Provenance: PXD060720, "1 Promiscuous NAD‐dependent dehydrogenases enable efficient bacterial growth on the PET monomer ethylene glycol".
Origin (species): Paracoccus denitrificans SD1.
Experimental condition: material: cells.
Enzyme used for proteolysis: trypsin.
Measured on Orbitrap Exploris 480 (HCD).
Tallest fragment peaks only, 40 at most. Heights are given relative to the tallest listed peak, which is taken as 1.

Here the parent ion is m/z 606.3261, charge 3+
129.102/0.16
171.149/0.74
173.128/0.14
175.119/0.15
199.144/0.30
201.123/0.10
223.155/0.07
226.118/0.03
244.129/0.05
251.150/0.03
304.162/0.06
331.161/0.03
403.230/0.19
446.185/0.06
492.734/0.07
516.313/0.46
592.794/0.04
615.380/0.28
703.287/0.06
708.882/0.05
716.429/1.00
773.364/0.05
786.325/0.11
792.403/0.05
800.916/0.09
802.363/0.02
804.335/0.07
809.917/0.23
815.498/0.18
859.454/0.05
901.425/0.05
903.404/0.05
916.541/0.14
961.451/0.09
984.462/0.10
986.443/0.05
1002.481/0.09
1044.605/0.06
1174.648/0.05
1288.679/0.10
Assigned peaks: 171.149 (a2) | 173.128 (int TV-CO) | 175.119 (y1) | 199.144 (b2) | 201.123 (int TV) | 244.129 (int DK) | 304.162 (y2) | 331.161 (int SDK) | 403.230 (y3) | 446.185 (int SDKN(deam)) | 492.734 (b9-H2O²⁺) | 516.313 (y4) | 592.794 (b11-H2O²⁺) | 615.380 (y5) | 708.882 (y12²⁺) | 716.429 (y6) | 773.364 (b7) | 800.916 (y14-H2O²⁺) | 809.917 (y14²⁺) | 815.498 (y7) | 859.454 (y15²⁺) | 901.425 (b8) | 916.541 (y8) | 984.462 (b9-H2O) | 1002.481 (b9) | 1044.605 (y9) | 1288.679 (y11)
Ranked matches:
- VVSDKN(deam)EQTVTVLVER (95%)
Chemical formula: C77H133N21O29; Calculated monoisotopic mass: 1815.9578 Da; Precursor mass error: -0.7 ppm; Intensity explained: 85%; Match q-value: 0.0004; Precursor neutral mass: 1815.956 Da; Stretches of unproven order: S3-D4, N6-E7